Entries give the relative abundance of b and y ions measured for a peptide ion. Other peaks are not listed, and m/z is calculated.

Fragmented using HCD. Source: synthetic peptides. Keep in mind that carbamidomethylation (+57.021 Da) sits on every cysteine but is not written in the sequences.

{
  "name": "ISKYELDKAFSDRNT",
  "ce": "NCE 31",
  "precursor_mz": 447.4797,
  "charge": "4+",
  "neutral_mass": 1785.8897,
  "peaks": {"120.066": [300, "y1"],"201.123": [30, "b2"],"234.108": [10, "y2"],"370.172": [40, "y6²⁺"],"390.210": [130, "y3"],"469.738": [130, "y8²⁺"],"505.237": [130, "y4"],"527.252": [130, "y9²⁺"],"529.599": [150, "y13³⁺"],"556.618": [20, "b14³⁺"],"558.609": [670, "y14³⁺"],"583.794": [240, "y10²⁺"],"592.269": [490, "y5"],"621.324": [40, "b5"],"648.315": [250, "y11²⁺"],"699.351": [40, "b12²⁺"],"729.847": [1000, "y12²⁺"],"739.337": [470, "y6"],"777.402": [10, "b13²⁺"],"810.374": [330, "y7"],"938.469": [60, "y8"],"1053.496": [40, "y9"],"1166.580": [20, "y10"]}
}

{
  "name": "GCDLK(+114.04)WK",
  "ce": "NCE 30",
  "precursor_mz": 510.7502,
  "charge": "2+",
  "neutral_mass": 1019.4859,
  "peaks": {"147.113": [180, "y1"],"218.059": [370, "b2"],"333.086": [330, "b3"],"333.192": [420, "y2"],"446.170": [40, "b4"],"482.239": [260, "y6²⁺"],"575.330": [450, "y3"],"688.308": [40, "b5"],"688.414": [330, "y4"],"803.441": [1000, "y5"],"874.388": [30, "b6"]}
}

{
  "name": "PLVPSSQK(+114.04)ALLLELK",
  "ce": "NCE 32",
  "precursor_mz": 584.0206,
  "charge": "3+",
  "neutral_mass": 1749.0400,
  "peaks": {"147.113": [130, "y1"],"211.144": [1000, "b2"],"260.197": [250, "y2"],"310.213": [450, "b3"],"389.239": [120, "y3"],"407.265": [20, "b4"],"476.267": [40, "b8²⁺"],"494.297": [30, "b5"],"502.324": [200, "y4"],"511.785": [10, "b9²⁺"],"521.337": [70, "y8²⁺"],"581.329": [40, "b6"],"585.366": [10, "y9²⁺"],"615.408": [280, "y5"],"628.882": [60, "y10²⁺"],"672.398": [40, "y11²⁺"],"709.388": [60, "b7"],"720.925": [900, "y12²⁺"],"728.492": [350, "y6"],"770.459": [230, "y13²⁺"],"799.529": [460, "y7"],"951.526": [10, "b8"],"1022.563": [10, "b9"],"1041.667": [130, "y8"],"1169.725": [10, "y9"],"1256.757": [30, "y10"],"1343.789": [40, "y11"],"1440.842": [10, "y12"]}
}

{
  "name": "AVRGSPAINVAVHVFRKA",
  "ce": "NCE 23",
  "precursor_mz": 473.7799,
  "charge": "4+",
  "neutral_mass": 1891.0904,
  "peaks": {"284.664": [153, "b6²⁺"],"320.182": [129, "b7²⁺"],"376.724": [82, "b8²⁺"],"379.227": [24, "y6²⁺"],"380.893": [47, "y10³⁺"],"418.587": [94, "y11³⁺"],"428.761": [35, "y7²⁺"],"433.746": [59, "b9²⁺"],"464.280": [247, "y8²⁺"],"471.267": [82, "b5"],"474.617": [94, "y13³⁺"],"483.280": [24, "b10²⁺"],"513.814": [212, "y9²⁺"],"521.319": [24, "y4"],"568.320": [24, "b6"],"570.835": [1000, "y10²⁺"],"620.388": [24, "y5"],"627.378": [318, "y11²⁺"],"639.357": [600, "b7"],"662.896": [59, "y12²⁺"],"711.422": [12, "y13²⁺"],"752.441": [71, "b8"],"757.447": [24, "y6"],"856.515": [12, "y7"],"866.484": [35, "b9"]}
}

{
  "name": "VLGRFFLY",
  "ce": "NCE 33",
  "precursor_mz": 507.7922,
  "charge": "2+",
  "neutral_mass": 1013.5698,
  "peaks": {"182.081": [390, "y1"],"213.160": [90, "b2"],"295.165": [80, "y2"],"426.282": [70, "b4"],"573.351": [50, "b5"],"720.419": [500, "b6"],"745.403": [10, "y5"],"802.425": [1000, "y6"],"833.503": [350, "b7"],"915.509": [450, "y7"]}
}

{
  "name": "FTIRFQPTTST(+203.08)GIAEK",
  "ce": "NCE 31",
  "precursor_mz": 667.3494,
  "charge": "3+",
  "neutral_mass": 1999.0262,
  "peaks": {"147.113": [340, "y1"],"249.123": [110, "b2"],"276.155": [270, "y2"],"333.192": [20, "b5²⁺"],"347.193": [550, "y3"],"397.221": [90, "b6²⁺"],"460.277": [80, "y4"],"496.272": [40, "b8²⁺"],"517.298": [250, "y5"],"518.309": [190, "b4"],"590.311": [30, "b10²⁺"],"665.377": [90, "b5"],"793.436": [1000, "b6"],"876.462": [30, "y14²⁺"],"890.488": [840, "b7"],"908.457": [80, "y7"],"991.536": [150, "b8"],"1092.584": [140, "b9"],"1179.616": [130, "b10"]}
}

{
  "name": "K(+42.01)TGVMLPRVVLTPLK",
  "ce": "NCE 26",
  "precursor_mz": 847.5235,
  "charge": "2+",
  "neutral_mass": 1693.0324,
  "peaks": {"147.113": [200, "y1"],"272.160": [60, "b2"],"357.250": [840, "y3"],"428.250": [70, "b4"],"458.297": [140, "y4"],"571.381": [60, "y5"],"618.878": [80, "b11²⁺"],"669.402": [60, "b12²⁺"],"774.471": [110, "b14²⁺"],"1022.672": [260, "y9"],"1123.666": [140, "b10"],"1135.756": [70, "y10"],"1236.750": [260, "b11"],"1266.797": [210, "y11"],"1337.797": [1000, "b12"],"1422.886": [70, "y13"],"1547.934": [60, "b14"]}
}

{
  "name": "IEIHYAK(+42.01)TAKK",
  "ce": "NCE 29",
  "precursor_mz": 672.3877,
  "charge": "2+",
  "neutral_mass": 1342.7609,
  "peaks": {"147.113": [240, "y1"],"243.134": [530, "b2"],"275.208": [110, "y2"],"346.245": [30, "y3"],"356.218": [20, "b3"],"447.293": [60, "y4"],"493.277": [240, "b4"],"494.782": [1000, "y8²⁺"],"551.324": [760, "y9²⁺"],"615.846": [230, "y10²⁺"],"617.398": [120, "y5"],"656.340": [160, "b5"],"688.435": [400, "y6"],"727.377": [100, "b6"],"851.499": [840, "y7"],"897.483": [120, "b7"],"988.557": [530, "y8"],"998.531": [80, "b8"],"1069.568": [150, "b9"],"1101.641": [140, "y9"],"1197.663": [100, "b10"],"1230.684": [20, "y10"]}
}

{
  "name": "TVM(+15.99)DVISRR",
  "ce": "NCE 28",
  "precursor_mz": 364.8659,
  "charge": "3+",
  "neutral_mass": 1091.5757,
  "peaks": {"175.119": [80, "y1"],"201.123": [102, "b2"],"266.172": [23, "y4²⁺"],"315.706": [295, "y5²⁺"],"373.219": [170, "y6²⁺"],"418.252": [23, "y3"],"446.737": [1000, "y7²⁺"],"496.271": [239, "y8²⁺"],"531.336": [23, "y4"]}
}

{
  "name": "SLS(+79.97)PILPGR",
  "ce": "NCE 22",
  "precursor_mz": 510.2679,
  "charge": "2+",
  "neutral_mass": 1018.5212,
  "peaks": {"175.119": [40, "y1"],"201.123": [410, "b2"],"232.140": [30, "y2"],"326.711": [240, "y6²⁺"],"329.193": [670, "y3"],"368.122": [470, "b3"],"410.210": [430, "y7²⁺"],"442.277": [400, "y4"],"555.361": [140, "y5"],"578.259": [130, "b5"],"652.414": [1000, "y6"],"691.343": [90, "b6"],"819.412": [390, "y7"]}
}